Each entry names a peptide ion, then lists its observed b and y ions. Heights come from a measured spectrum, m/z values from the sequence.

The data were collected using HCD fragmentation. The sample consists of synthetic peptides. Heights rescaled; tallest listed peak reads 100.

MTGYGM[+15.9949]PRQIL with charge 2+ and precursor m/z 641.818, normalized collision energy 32
BEGIN PEAKS
132.102 7 [y1]
233.095 44 [b2]
245.186 5 [y2]
290.117 15 [b3]
387.221 2 [y6++]
497.263 4 [y8++]
519.728 3 [b9++]
525.774 3 [y9++]
529.346 3 [y4]
576.298 6 [y10++]
626.398 100 [y5]
773.434 12 [y6]
830.455 82 [y7]
993.519 20 [y8]
1038.450 7 [b9]
1050.540 88 [y9]
1151.588 30 [y10]
END PEAKS

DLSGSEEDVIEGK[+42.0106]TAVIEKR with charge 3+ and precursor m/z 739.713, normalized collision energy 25
BEGIN PEAKS
229.118 17 [b2]
303.214 2 [y2]
316.150 5 [b3]
545.341 2 [y4]
586.835 2 [y10++]
643.377 5 [y11++]
692.912 5 [y12++]
750.425 8 [y13++]
814.946 12 [y14++]
816.494 2 [y7]
879.468 15 [y15++]
922.984 16 [y16++]
951.494 39 [y17++]
995.010 100 [y18++]
1043.621 3 [y9]
1172.663 3 [y10]
1285.747 2 [y11]
END PEAKS

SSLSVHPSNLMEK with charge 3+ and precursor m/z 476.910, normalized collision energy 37
BEGIN PEAKS
147.113 23 [y1]
175.071 29 [b2]
276.155 17 [y2]
288.155 7 [b3]
407.196 18 [y3]
409.707 10 [y7++]
478.237 23 [y8++]
520.280 7 [y4]
571.287 7 [y10++]
611.315 2 [b6]
627.829 3 [y11++]
634.323 8 [y5]
671.345 1 [y12++]
721.355 18 [y6]
818.408 100 [y7]
955.467 9 [y8]
1141.567 2 [y10]
END PEAKS

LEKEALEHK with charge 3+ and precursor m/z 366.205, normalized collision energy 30
BEGIN PEAKS
147.113 54 [y1]
243.134 21 [b2]
284.172 100 [y2]
413.214 34 [y3]
427.740 21 [y7++]
492.261 49 [y8++]
500.271 15 [b4]
526.298 30 [y4]
571.309 28 [b5]
597.336 49 [y5]
726.378 81 [y6]
END PEAKS

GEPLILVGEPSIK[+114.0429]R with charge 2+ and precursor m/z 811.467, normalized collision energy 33
BEGIN PEAKS
175.119 6 [y1]
187.071 3 [b2]
284.124 14 [b3]
397.208 17 [b4]
417.257 2 [y2]
510.292 19 [b5]
623.376 12 [b6]
714.426 51 [y5]
718.435 3 [y12++]
722.445 5 [b7]
779.466 1 [b8]
843.468 12 [y6]
900.490 100 [y7]
908.509 1 [b9]
999.558 65 [y8]
1112.642 81 [y9]
1225.726 21 [y10]
1338.810 3 [y11]
1435.863 2 [y12]
END PEAKS